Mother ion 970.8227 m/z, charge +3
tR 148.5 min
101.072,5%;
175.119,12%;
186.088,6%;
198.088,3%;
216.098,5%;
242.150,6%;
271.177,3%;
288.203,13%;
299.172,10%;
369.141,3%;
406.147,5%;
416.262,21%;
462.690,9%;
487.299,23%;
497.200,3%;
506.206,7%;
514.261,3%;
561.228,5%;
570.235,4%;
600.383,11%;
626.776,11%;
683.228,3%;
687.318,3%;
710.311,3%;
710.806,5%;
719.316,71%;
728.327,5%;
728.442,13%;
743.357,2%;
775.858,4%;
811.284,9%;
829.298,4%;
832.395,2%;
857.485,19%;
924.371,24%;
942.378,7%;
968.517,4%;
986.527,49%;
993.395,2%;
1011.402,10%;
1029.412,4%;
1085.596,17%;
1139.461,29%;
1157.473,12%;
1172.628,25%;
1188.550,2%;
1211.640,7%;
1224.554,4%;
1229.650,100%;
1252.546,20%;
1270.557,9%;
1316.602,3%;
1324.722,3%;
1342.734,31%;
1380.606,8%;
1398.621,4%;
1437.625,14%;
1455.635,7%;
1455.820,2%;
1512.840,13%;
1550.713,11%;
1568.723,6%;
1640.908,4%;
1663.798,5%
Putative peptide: RYC[+57.0215]M[+15.9949]QLAQIQEMIGSVEEQLAQLR
Match probability: 0.65
Alternative assignments: RYC[+57.0215]MQLAQIQEM[+15.9949]IGSVEEQLAQLR - 0.20
Positional isomers that this scan does not fully resolve.
Species: Homo sapiens
Neutral mass: 2909.446 Da
Peak labels (top candidate):
mz,ion
101.072,imm. Q
175.119,y1
242.150,int. QL
271.177,y2-NH3
288.203,y2
416.262,y3
487.299,y4
600.383,y5
728.442,y6
775.858,b12-H2O^2+
832.395,b13-H2O^2+
857.485,y7
968.517,y8-H2O
986.527,y8
1085.596,y9
1172.628,y10
1211.640,y11-H2O
1229.650,y11
1324.722,y12-H2O
1342.734,y12

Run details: Organism(s): Homo sapiens. Experimental condition: material: stimulated saliva; extract: LysC and trypsin digest; method: nano-LC C18 reversed phase, Q Exactive HF, top12 DDA HCD. Peptides were fragmented with HCD.